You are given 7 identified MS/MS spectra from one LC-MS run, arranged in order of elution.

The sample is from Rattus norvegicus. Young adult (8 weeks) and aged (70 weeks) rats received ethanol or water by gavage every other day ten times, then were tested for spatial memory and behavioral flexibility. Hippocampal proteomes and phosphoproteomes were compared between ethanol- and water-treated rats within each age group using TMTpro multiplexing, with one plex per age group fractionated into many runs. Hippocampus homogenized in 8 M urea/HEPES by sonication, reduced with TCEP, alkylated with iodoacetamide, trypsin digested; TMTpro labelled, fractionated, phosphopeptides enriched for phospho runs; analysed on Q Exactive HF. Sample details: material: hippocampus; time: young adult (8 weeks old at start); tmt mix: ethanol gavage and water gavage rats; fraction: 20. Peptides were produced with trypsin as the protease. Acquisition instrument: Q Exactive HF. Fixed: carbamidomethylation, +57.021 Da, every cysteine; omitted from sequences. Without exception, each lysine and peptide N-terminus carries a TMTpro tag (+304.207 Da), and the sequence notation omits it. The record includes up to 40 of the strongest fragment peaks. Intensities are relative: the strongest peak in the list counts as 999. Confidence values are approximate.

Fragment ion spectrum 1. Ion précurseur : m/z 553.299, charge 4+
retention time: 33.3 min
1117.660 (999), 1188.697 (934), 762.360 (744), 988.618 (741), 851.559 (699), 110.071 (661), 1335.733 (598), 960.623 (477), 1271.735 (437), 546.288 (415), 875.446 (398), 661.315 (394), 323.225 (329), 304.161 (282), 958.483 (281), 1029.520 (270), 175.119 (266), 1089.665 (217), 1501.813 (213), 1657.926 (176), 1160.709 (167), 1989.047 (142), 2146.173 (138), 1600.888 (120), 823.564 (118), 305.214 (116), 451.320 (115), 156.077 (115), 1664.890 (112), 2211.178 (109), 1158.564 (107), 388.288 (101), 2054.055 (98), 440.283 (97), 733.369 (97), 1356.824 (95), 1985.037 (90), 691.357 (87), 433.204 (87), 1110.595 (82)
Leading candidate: NKHEAM[Oxidation]ITDLEER
Estimated confidence: near certain, 99%
Ions assigned:
- imm. H, 110.071
- y1, 175.119
- y2, 304.161
- whole tag, 305.214
- y3, 433.204
- y4, 546.288
- y5, 661.315
- y6, 762.360
- a2, 823.564
- b2, 851.559
- y7, 875.446
- y8-CH4SO, 958.483
- a3, 960.623
- b3, 988.618
- y9-CH4SO, 1029.520
- a4, 1089.665
- b4, 1117.660
- y10-CH4SO, 1158.564
- a5, 1160.709
- b5, 1188.697
- b6-CH4SO, 1271.735
- b6, 1335.733
- b9-CH4SO, 1600.888
- b9, 1664.890

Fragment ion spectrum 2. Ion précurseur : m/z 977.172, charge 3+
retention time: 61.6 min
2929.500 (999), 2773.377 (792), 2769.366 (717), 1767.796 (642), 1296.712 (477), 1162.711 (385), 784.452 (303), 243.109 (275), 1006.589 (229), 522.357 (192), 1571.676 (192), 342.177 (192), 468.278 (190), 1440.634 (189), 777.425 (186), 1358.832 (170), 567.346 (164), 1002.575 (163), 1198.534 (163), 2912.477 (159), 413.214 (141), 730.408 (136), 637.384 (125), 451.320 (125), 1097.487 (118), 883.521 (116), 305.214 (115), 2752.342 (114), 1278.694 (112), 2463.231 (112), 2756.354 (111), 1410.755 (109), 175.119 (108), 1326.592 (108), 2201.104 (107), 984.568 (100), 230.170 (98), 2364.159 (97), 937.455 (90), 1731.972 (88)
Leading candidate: YVYKPVMNQTCCPQYTIR
Estimated confidence: near certain, 99%
Ions assigned:
- y1, 175.119
- whole tag, 305.214
- b1, 468.278
- b2, 567.346
- b3, 730.408
- y6, 777.425
- y7, 937.455
- y8, 1097.487
- b4, 1162.711
- y9, 1198.534
- y10, 1326.592
- b6, 1358.832
- y11, 1440.634
- y12, 1571.676
- b9, 1731.972
- y14, 1767.796
- parent, 2929.500

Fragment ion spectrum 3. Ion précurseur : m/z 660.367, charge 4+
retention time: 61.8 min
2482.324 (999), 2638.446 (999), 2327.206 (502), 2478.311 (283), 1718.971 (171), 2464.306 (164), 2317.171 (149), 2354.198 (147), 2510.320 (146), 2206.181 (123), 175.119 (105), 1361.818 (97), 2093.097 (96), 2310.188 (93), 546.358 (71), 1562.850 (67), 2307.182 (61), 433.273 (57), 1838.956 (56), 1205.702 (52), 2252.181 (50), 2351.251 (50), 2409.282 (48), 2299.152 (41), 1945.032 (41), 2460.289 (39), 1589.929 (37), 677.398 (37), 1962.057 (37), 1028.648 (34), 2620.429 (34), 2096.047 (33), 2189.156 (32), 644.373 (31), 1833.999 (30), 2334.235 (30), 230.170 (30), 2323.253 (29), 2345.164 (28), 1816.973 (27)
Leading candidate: QLMQDELDRKEEQVLR
Estimated confidence: near certain, 99%
Ions assigned:
- y1, 175.119
- b1, 433.273
- b2, 546.358
- y5, 644.373
- b3, 677.398
- y8, 1361.818
- y10, 1589.929
- y11, 1718.971
- y12-NH3, 1816.973
- y12, 1833.999
- y13-NH3, 1945.032
- y13, 1962.057
- y14, 2093.097
- y15-NH3, 2189.156
- y15, 2206.181
- b13, 2252.181
- a14, 2323.253
- b14-NH3, 2334.235
- b14, 2351.251
- parent, 2638.446

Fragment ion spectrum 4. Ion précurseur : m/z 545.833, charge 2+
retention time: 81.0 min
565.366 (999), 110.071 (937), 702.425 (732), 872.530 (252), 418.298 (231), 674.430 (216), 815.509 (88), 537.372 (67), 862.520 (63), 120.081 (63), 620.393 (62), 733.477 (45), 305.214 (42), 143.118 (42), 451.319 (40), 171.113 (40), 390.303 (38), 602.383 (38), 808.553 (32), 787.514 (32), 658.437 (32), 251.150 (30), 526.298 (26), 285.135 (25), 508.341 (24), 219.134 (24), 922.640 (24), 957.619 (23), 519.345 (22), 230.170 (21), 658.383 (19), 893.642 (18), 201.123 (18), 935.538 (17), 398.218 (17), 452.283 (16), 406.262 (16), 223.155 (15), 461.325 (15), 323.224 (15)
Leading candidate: LFHLGLS
Estimated confidence: very likely, 90%
Ions assigned:
- imm. H, 110.071
- imm. F, 120.081
- int(LG-CO), 143.118
- int(LG), 171.113
- y2-H2O, 201.123
- y2, 219.134
- int(HL-CO), 223.155
- int(HL), 251.150
- int(FH), 285.135
- whole tag, 305.214
- a1, 390.303
- int(FHL), 398.218
- b1, 418.298
- y5, 526.298
- a2, 537.372
- b2, 565.366
- a3, 674.430
- b3, 702.425
- a4, 787.514
- b4, 815.509
- b5, 872.530

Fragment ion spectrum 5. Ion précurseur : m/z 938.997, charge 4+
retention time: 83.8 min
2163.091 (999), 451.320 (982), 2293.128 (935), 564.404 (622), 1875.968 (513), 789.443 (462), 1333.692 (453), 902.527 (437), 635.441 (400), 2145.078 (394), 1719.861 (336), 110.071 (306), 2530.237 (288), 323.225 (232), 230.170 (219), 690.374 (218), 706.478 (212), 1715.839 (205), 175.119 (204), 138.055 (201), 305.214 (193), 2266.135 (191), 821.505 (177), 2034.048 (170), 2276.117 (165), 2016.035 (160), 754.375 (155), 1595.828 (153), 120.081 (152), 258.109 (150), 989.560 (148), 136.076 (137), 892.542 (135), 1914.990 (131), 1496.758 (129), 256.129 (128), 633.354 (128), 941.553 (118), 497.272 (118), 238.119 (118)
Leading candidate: QAEGVLSSQEYVLSHTEMPGTLQAADAAIK
Estimated confidence: near certain, 99%
Ions assigned:
- imm. H, 110.071
- imm. Y, 136.076
- int(PGT-H2O), 238.119
- int(PGT), 256.129
- int(QE), 258.109
- whole tag, 305.214
- y1, 451.320
- int(PGTLQ), 497.272
- y2, 564.404
- b3, 633.354
- y3, 635.441
- b4, 690.374
- y4, 706.478
- b5, 789.443
- y5, 821.505
- y6, 892.542
- b6, 902.527
- b7, 989.560
- b10, 1333.692
- b11, 1496.758
- b12, 1595.828
- b15-H2O, 1914.990
- b16-H2O, 2016.035
- b16, 2034.048
- b17-H2O, 2145.078
- b17, 2163.091
- b18-H2O, 2276.117

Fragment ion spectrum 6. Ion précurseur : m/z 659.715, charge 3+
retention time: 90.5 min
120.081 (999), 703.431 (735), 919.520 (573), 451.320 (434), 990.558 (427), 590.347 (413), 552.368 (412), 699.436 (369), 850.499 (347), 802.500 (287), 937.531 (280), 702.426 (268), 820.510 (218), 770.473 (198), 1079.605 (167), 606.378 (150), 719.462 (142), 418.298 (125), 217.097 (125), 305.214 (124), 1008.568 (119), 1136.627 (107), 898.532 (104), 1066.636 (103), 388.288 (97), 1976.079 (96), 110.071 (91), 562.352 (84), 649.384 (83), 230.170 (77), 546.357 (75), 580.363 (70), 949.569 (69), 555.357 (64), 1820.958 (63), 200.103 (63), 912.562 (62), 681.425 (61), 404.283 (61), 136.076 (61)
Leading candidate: VGEIFSAAGAAFTK
Estimated confidence: near certain, 99%
Ions assigned:
- imm. F, 120.081
- int(AAG), 200.103
- whole tag, 305.214
- b1, 404.283
- y1, 451.320
- y2, 552.368
- a3, 562.352
- b3, 590.347
- y3-H2O, 681.425
- y3, 699.436
- b4, 703.431
- y4, 770.473
- b5, 850.499
- y6, 898.532
- b6-H2O, 919.520
- b6, 937.531
- b7-H2O, 990.558
- b7, 1008.568
- b8, 1079.605
- b9, 1136.627

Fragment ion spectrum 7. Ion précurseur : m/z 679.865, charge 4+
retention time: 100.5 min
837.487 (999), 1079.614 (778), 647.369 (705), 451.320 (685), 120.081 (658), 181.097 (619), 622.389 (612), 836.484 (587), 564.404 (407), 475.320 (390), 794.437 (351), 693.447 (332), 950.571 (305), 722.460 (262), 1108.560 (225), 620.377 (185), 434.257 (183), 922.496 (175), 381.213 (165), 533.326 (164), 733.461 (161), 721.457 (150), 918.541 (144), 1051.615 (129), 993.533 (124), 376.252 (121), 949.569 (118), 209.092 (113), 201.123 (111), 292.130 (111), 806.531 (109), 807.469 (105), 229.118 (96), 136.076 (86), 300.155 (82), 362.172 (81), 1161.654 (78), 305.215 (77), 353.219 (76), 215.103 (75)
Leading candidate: EVNFQADLADLTCEIEIK
Estimated confidence: near certain, 99%
Ions assigned:
- imm. F, 120.081
- int(ADL), 300.155
- whole tag, 305.215
- b1, 434.257
- y1, 451.320
- b2, 533.326
- y2, 564.404
- b3, 647.369
- y3, 693.447
- b4, 794.437
- y4, 806.531
- y5-NH3, 918.541
- b5, 922.496
- b6, 993.533
- b7, 1108.560